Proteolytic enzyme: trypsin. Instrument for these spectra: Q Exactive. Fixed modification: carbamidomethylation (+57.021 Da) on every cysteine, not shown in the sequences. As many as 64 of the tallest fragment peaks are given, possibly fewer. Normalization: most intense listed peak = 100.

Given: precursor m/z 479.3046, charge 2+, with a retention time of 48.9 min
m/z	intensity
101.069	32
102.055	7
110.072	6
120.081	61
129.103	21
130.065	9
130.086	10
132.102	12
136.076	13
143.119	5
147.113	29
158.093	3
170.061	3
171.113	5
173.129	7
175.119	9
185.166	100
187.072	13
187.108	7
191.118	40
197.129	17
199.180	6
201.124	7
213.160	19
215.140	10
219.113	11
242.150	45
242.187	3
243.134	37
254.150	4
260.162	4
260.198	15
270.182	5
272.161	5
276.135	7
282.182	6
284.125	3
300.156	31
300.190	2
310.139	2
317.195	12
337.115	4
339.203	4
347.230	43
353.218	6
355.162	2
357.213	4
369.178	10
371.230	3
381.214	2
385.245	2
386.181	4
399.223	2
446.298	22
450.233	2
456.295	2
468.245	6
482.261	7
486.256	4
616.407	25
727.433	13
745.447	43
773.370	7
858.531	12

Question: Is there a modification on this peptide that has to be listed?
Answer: Nope.

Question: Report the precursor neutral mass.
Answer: The calculation (m/z − 1.00728) × 2 returns 956.595 Da.

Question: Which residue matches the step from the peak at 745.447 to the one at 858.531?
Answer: The match is leucine or isoleucine (L/I): gap 113.084, residue mass 113.084.

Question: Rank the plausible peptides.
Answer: VLEGIVSLK
Reliability: high, 99%
Other candidates: -

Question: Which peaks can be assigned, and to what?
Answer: 185.166 = a2 | 347.230 = y3 | 745.447 = y7 | 300.156 = int(LEG) | 147.113 = y1 | 616.407 = y6 | 446.298 = y4 | 129.103 = y1-H2O | 213.160 = b2 | 260.198 = y2 | 727.433 = y7-H2O | 858.531 = y8 | 130.086 = y1-NH3 | 215.140 = y4-NH3 2+ | 102.055 = E immonium | 270.182 = int(GIV) | 357.213 = int(GIVS) | 242.187 = y2-H2O | 371.230 = a4 | 381.214 = b4-H2O | 300.190 = y6-NH3 2+ | 399.223 = b4

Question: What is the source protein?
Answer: Magnesium transporter MgtE (HMPREF9195_00181, A0AA87THP4, Treponema medium), residues 178 to 186.